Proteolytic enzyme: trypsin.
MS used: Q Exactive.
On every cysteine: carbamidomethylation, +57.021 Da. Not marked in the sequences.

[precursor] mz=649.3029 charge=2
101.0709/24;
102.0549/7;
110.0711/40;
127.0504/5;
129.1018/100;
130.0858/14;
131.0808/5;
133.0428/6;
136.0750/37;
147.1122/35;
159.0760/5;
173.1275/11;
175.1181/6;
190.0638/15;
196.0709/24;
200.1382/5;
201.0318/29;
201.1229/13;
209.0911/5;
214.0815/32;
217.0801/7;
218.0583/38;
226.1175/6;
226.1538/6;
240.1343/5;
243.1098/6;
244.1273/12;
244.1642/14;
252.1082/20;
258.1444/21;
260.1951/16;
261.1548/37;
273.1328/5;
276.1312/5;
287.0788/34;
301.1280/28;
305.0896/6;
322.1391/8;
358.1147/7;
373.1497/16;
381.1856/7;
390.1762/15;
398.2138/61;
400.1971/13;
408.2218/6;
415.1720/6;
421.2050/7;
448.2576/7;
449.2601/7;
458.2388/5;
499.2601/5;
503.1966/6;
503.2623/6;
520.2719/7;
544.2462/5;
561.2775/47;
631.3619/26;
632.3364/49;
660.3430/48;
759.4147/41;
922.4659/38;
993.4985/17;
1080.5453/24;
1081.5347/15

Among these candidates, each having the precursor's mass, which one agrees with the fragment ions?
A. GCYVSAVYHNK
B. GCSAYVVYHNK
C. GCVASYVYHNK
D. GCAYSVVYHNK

B.

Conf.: 99%
Marked peaks: [(110.0711, "imm H"), (129.1018, "y1-18"), (130.0858, "y1-17"), (131.0808, "internal SA-28"), (133.0428, "imm C(cam)"), (136.0750, "imm Y"), (147.1122, "y1"), (159.0760, "internal SA"), (190.0638, "a2"), (218.0583, "b2"), (244.1273, "y2-17"), (252.1082, "internal HN"), (261.1548, "y2"), (273.1328, "internal YH-28"), (287.0788, "b3-18"), (301.1280, "internal YH"), (305.0896, "b3"), (322.1391, "internal SAY"), (358.1147, "b4-18"), (381.1856, "y3-17"), (398.2138, "y3"), (400.1971, "internal VYH"), (415.1720, "internal YHN"), (421.2050, "internal SAYV"), (544.2462, "y4-17"), (561.2775, "y4"), (660.3430, "y5"), (759.4147, "y6"), (922.4659, "y7"), (993.4985, "y8"), (1080.5453, "y9")]